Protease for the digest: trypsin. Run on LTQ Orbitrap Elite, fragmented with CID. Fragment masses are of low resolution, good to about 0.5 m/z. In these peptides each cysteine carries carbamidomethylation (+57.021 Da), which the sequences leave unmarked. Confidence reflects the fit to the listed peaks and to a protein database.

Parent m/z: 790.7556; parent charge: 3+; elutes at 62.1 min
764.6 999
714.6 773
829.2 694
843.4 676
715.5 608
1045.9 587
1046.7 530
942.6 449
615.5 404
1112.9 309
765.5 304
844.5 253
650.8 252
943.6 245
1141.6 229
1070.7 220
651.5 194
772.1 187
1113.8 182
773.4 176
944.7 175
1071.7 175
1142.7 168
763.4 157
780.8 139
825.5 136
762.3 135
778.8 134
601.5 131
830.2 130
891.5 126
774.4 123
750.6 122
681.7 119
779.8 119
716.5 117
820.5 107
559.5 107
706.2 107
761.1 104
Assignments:
714.6 y6
843.4 y7 +E
942.6 y8 +V
1070.7 y9 +Q
1141.6 y10 +A
601.5 b6
615.5 b12++
650.8 b13++ +A
764.6 b15++ +QV
829.2 b16++ +E
1112.9 b21++
825.5 y7-H2O
844.5 y7 isotope
943.6 y8 isotope
1071.7 y9 isotope
1142.7 y10 isotope
First choice: AKSDKASEGELLAQVEPEDLIK [strong]
Modified residues: none | Elemental formula: C102H172N26O38 | Theoretical neutral mass: 2369.2326 Da | Neutral mass: 2369.245 Da | Order not fixed by the main ion series: A1-A6, S7-L12, P17-I21